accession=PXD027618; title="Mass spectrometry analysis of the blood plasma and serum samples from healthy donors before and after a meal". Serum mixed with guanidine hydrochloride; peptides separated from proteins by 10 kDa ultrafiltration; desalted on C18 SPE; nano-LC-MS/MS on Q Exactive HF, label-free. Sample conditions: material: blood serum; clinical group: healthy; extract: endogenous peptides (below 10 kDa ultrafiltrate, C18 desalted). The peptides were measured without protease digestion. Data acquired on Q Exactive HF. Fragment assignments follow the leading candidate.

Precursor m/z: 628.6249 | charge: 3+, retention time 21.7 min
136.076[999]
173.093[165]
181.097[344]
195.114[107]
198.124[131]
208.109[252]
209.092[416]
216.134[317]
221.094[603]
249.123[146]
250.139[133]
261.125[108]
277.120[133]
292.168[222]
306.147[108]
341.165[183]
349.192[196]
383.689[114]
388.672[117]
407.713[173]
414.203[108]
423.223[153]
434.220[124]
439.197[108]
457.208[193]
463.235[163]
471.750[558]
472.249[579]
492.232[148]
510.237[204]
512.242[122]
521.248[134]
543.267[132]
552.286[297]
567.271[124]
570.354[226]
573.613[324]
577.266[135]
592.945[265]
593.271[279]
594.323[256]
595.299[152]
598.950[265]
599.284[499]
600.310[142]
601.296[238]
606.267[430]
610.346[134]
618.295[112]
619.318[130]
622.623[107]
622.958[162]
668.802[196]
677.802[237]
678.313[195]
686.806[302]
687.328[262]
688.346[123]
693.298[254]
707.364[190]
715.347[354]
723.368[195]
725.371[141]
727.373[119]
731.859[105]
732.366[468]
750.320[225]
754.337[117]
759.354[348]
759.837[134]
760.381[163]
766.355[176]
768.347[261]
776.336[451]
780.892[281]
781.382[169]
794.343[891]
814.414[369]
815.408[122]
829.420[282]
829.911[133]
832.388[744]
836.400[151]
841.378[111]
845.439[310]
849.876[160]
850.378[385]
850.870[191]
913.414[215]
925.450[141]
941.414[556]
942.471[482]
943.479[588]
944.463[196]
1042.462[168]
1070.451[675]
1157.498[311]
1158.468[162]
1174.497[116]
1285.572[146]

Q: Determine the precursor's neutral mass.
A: 1882.853 Da, from (m/z − 1.00728) × 3.

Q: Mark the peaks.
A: y2 +MA = 221.09; y3 +K = 349.19; y4 +Y = 512.24; y5 +S = 599.28; y6 +K = 727.37; y7 +S = 814.41; y7(2+) = 407.71; y8 +E = 943.48; y8(2+) = 472.25; b3 +YNR = 434.22; b5 +GD = 606.27; b6 +S = 693.30; b7 +T = 794.34; b8 +F = 941.41; b9 +E = 1070.45; b10 +S = 1157.50; b11 +K = 1285.57; b12(2+) +S = 686.81; b13(2+) +Y = 768.35; b14(2+) +K = 832.39; y8-H2O = 925.45; y8-H2O(2+) = 463.24; b3-NH3(2+) = 209.09; b7-H2O = 776.34; b7-H2O(2+) = 388.67; b12-H2O(2+) = 677.80; b12-NH3(2+) = 678.31; b13-H2O(2+) = 759.35; b13-NH3(2+) = 759.84; a7 = 766.36; a8 = 913.41; a9 = 1042.46; precursor-H2O(3+) = 622.62; precursor-NH3(3+) = 622.96; int(SK-H2O) = 198.12; int(SK) = 216.13; int(TF) = 249.12; int(FE) = 277.12; int(YK) = 292.17; int(SYKM) = 510.24; imm. Y = 136.08; y7+i = 815.41

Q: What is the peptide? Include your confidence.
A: {"YNRGDSTFESKSYKMA": "firm"}

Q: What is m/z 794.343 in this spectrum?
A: What appears at m/z 794.343 is b7, namely the first 7 residues (YNRGDST), charge 1+.

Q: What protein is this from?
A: Fibrinogen alpha chain (FGA, P02671), residues 589 to 604.

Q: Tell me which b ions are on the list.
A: b3, b5, b6, b7, b8, b9, b10, b11, b12, b13 and b14.

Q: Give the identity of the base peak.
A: m/z 136.076 corresponds to imm. Y, i.e. the immonium ion of tyrosine.